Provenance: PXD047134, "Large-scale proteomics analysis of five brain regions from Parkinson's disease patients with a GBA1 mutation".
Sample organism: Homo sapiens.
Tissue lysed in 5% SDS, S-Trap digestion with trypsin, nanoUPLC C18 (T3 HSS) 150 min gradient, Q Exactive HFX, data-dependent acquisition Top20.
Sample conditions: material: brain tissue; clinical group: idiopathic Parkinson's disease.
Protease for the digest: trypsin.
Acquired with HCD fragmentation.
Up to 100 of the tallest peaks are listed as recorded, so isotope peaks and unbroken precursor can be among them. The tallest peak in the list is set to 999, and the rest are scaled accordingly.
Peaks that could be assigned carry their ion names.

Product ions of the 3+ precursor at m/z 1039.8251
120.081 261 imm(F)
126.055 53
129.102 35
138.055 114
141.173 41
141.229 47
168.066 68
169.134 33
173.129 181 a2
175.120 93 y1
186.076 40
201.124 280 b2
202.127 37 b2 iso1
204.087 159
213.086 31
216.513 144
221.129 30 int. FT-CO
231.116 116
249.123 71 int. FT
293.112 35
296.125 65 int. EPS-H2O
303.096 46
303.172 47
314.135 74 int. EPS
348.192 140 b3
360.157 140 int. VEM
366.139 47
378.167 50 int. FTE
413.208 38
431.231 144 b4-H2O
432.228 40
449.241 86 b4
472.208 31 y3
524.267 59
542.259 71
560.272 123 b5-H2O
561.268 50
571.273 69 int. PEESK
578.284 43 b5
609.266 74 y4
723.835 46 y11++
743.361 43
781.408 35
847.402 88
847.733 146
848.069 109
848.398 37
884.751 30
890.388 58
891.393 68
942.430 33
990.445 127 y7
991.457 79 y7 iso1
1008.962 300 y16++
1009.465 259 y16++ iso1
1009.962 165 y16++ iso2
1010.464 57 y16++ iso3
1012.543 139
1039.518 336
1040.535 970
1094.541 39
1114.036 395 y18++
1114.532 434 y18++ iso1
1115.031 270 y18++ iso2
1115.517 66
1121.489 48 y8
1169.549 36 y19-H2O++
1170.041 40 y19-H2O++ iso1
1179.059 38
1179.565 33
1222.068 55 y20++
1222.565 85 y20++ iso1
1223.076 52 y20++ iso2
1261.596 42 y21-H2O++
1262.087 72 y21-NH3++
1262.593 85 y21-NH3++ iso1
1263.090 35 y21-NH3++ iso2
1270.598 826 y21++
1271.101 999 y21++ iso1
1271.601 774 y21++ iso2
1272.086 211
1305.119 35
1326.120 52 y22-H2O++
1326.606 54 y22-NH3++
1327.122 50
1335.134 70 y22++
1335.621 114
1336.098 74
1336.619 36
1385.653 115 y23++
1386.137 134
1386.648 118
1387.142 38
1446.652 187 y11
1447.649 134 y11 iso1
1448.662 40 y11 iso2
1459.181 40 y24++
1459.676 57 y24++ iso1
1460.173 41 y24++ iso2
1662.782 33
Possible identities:
1) SLFTEPSEPLPEESKPVEMPFHHC(cam)HR (confidence 99%)
Modified residues: carbamidomethylation on C24; Elemental formula: C138H205N37O42S2; Monoisotopic mass: 3116.4484 Da; Precursor error: +1.6 ppm; Intensity explained: 65%; Taxon: Homo sapiens; Measured neutral mass: 3116.453 Da